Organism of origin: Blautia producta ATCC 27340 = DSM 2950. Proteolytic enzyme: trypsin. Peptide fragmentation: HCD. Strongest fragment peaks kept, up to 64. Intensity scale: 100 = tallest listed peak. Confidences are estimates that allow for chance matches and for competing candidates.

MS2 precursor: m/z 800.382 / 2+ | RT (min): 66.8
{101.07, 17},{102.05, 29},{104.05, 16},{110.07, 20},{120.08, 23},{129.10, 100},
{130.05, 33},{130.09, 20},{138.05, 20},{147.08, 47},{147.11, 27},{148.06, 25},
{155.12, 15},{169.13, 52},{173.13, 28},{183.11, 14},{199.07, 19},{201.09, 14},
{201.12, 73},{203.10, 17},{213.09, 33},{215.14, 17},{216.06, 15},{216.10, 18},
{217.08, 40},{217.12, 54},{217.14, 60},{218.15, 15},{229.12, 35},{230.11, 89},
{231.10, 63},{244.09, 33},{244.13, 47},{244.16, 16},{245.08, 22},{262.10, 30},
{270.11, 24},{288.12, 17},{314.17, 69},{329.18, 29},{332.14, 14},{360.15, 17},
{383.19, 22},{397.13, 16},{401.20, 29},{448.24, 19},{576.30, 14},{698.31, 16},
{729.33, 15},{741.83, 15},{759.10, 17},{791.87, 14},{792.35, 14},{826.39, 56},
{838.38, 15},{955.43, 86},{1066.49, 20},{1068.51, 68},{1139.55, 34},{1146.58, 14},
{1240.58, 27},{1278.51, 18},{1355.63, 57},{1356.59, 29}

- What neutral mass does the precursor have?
  Multiplying (m/z − 1.00728) by 2 gives a neutral mass of 1598.749 Da.

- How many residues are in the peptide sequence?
  Its length is 14 residues.

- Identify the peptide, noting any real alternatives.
  #1 LMDTAIESYQTEAK, probability 99%

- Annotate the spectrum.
  129.10: y(1)-H2O, 955.43: y(8), 201.12: y(2)-NH3, 314.17: int(AIE), 1068.51: y(9), 217.14: a(2), 1355.63: y(12), 826.39: y(7), 1139.55: y(10), 102.05: immonium E, 401.20: int(DTAI), 329.18: y(3)-H2O, 147.11: y(1), 1240.58: y(11), 270.11: int(DTA-H2O), 130.09: y(1)-NH3, 448.24: y(4), 360.15: b(3), 288.12: int(DTA), 101.07: immonium Q, 104.05: immonium M, 218.15: y(2), 576.30: y(5), 791.87: precursor-NH3++

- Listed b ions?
  b3.

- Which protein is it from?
  Uncharacterized protein (GXM18_05110, A0ABX6J491), residues 56 to 69.

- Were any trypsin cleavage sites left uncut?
  Zero.

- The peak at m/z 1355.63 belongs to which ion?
  The signal at m/z 1355.63 is annotated y(12): the last 12 residues (DTAIESYQTEAK), charge 1+.